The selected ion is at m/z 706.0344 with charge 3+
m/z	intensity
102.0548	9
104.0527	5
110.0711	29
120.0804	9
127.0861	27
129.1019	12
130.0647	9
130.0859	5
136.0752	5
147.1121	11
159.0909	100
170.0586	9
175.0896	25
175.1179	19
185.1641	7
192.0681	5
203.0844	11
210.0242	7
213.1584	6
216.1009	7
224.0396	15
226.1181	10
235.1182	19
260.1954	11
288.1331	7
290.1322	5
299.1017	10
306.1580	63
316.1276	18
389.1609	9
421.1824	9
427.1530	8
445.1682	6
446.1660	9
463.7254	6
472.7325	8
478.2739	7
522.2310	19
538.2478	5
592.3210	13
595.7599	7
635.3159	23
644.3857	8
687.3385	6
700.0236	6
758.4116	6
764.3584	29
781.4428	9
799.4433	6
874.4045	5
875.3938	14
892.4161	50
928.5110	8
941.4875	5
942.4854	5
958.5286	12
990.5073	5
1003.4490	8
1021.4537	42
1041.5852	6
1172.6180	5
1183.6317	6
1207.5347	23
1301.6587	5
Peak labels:
mz,ion
175.1179,y1 +R
644.3857,y5
781.4428,y6 +H
928.5110,y7 +F
1041.5852,y8 +L
1172.6180,y9 +M
1301.6587,y10 +E
941.4875,y16++
235.1182,b2 +HP
472.7325,b9++
538.2478,b10++ +M
463.7254,b9-H2O++
700.0236,parent-H2O+++
102.0548,imm(E)
104.0527,imm(M)
110.0711,imm(H)
120.0804,imm(F)
159.0909,imm(W)
What it could be: {"HPSALATHEMLFHWLVAR": "probable, 90%"}
Chemical formula: C98H146N28O23S; Share of listed intensity explained: 30%; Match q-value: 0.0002
Probable co-eluting peptide: AMWEQELTDMR, 2+, precursor 705.31. Ions: b2 203.0844, y2 306.1580, b3 389.1609, y3 421.1824, y4 522.2310, y5 635.3159, y6 764.3584, y7 892.4161, y8 1021.4537, y9 1207.5347

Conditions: Protease used: trypsin. Acquisition was done on Q Exactive HF.